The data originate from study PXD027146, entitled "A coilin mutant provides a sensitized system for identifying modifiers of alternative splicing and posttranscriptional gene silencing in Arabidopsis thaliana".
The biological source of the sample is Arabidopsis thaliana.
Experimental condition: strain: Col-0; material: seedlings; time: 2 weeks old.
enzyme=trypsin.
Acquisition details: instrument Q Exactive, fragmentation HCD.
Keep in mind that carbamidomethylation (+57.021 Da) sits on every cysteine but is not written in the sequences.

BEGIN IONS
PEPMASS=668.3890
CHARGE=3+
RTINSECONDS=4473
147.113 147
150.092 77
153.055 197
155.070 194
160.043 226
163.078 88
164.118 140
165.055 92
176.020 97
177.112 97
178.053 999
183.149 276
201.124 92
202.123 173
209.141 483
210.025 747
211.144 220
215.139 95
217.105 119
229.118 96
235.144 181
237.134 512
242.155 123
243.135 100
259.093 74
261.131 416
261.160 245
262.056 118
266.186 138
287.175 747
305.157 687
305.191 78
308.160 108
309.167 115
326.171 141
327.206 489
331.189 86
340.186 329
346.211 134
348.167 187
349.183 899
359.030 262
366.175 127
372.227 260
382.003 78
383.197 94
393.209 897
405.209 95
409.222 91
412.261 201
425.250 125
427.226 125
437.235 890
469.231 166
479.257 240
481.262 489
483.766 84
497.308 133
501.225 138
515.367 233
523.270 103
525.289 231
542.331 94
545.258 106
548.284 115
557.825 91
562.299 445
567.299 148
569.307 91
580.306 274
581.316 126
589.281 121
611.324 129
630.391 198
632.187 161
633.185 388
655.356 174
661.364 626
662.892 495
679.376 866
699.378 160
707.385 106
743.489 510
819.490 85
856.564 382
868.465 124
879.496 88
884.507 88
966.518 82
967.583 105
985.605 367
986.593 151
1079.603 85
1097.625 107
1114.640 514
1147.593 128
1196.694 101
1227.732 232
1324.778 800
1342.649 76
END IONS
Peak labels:
  679.376 b6
  1324.778 y11
  661.364 b6-H2O
  1114.640 y9
  237.134 b2
  743.489 y6
  662.892 y11²⁺
  209.141 a2
  562.299 b5-H2O
  856.564 y7
  985.605 y8
  340.186 b6²⁺
  580.306 b5
  479.257 b4
  515.367 y4
  1227.732 y10
  630.391 y5
  348.167 b3-H2O
  147.113 y1
  1147.593 b10
  366.175 b3
  1097.625 y9-NH3
  967.583 y8-H2O
  557.825 y9²⁺
  879.496 b15²⁺
  331.189 b6-H2O²⁺
  819.490 y14²⁺
Putative peptide: HVELTVPLEELIDRLVK, 0.99
Formula: C91H155N23O27
Theoretical neutral mass: 2002.1463 Da
Precursor error: -0.6 ppm
Share of listed intensity explained: 35%
Precursor neutral mass: 2002.145 Da